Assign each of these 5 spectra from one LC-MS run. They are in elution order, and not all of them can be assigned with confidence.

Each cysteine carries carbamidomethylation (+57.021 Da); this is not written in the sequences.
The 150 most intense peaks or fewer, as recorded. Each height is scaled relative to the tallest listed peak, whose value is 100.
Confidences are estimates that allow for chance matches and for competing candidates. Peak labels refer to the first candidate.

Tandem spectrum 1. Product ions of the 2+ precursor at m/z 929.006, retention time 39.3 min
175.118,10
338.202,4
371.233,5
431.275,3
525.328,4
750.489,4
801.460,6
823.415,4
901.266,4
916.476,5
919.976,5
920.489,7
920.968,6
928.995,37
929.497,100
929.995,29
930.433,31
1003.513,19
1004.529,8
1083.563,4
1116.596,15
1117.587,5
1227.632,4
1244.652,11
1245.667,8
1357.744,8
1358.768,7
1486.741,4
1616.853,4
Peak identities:
y1 +R	175.12
y3 +QK	431.28
y6 +EQL	801.46
y7 +D	916.48
y8 +S	1003.51
y9 +L	1116.60
y10 +Q	1244.65
y11 +L	1357.74
b3 +LKE	371.23
y10-17	1227.63
precursor-17^2	920.49
Putative peptide: LKEELQLSDEQLQKR
Assignment confidence: confident
Modified residues: none
Matched intensity: 26%
Backbone bonds with an ion: 9 of 14

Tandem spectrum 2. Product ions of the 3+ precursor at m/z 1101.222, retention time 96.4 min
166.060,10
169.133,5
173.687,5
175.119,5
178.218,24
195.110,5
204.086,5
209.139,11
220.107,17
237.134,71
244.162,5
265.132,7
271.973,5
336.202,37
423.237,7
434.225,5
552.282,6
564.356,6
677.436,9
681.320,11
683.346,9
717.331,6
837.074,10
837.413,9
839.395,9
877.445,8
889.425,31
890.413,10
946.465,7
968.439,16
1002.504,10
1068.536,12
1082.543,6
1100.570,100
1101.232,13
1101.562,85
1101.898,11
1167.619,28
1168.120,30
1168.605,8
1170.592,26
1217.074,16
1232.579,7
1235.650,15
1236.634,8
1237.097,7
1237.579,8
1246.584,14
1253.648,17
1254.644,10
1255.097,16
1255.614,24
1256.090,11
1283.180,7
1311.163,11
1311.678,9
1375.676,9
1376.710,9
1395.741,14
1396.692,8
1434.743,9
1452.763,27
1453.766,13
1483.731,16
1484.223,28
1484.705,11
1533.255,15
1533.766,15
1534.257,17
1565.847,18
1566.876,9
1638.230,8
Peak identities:
y4	434.23
y9	889.43
y10 +L	1002.50
y12 +PA	1170.59
y14 +PK	1395.74
y15 +G	1452.76
y16 +L	1565.85
y23^2	1167.62
y26^2 +GTE	1311.16
y27^2 +E	1375.68
y29^2 +SE	1483.73
y30^2 +V	1533.26
b2 +VH	237.13
b3 +V	336.20
b4 +S	423.24
b5 +E	552.28
b6 +E	681.32
b8 +GT	839.40
b9 +E	968.44
b28^2	1434.74
a2	209.14
y23^2 iso1	1168.12
y15 iso1	1453.77
y29^2 iso1	1484.22
y30^2 iso1	1533.77
y30^2 iso2	1534.26
Putative peptide: VHVSEEGTEPEAMLQVLGPKPALPAGTEDTAK
Assignment confidence: fairly confident
Modified residues: none
Matched intensity: 44%
Backbone bonds with an ion: 14 of 31

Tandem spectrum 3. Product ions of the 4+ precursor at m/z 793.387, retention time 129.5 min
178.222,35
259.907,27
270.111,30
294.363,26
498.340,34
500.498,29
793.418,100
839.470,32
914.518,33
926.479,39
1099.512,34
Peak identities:
y4	498.34
y7 +PED	839.47
y8 +S	926.48
b9	914.52
Putative peptide: GVIPSSLFLQDDEDDDELAGKSPEDLPLR
Assignment confidence: tentative

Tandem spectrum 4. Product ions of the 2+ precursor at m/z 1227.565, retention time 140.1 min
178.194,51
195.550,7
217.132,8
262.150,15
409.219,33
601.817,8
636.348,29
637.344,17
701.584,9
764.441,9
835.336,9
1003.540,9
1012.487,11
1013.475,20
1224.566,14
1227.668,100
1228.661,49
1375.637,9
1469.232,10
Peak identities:
y5	636.35
y6 +K	764.44
b4	409.22
Putative peptide: IHTGEKPYECEECGKAFSRR
Assignment confidence: tentative

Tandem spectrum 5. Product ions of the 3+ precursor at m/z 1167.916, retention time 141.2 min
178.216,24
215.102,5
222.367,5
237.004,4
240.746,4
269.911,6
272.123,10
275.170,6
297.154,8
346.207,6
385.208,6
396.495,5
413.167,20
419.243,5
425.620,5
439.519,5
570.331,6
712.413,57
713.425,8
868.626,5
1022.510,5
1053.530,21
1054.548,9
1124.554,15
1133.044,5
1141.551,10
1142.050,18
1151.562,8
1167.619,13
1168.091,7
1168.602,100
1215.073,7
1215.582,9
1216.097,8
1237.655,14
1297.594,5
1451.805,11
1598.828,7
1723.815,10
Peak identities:
y3 +AGK	275.17
y9	1022.51
y10 +E	1151.56
y15	1723.82
y20^2	1141.55
y21^2 +F	1215.07
b2 +DV	215.10
b3 +G	272.12
b4 +I	385.21
y20-17^2	1133.04
y20^2 iso1	1142.05
y21^2 iso1	1215.58
Putative peptide: DVGILALEVYFPAQYVDQTDLEKYNNVEAGK
Assignment confidence: fairly confident
Modified residues: none
Matched intensity: 21%
Backbone bonds with an ion: 9 of 30
Likely co-fragmented peptide: GAPAEDPVFTILAPEDPPVPFR (2+, m/z 1168.10): b4 297.15, y6 712.41, y9 1053.53, y11 1237.66

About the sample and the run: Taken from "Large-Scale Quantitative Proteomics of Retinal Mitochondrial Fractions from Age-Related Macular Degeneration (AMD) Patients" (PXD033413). Organism(s): Homo sapiens. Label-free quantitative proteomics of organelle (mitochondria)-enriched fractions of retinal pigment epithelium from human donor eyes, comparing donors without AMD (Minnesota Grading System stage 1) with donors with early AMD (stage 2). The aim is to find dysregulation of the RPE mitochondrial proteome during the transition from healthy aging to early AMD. The proteins had been digested by trypsin. Spectra from Orbitrap Fusion Lumos.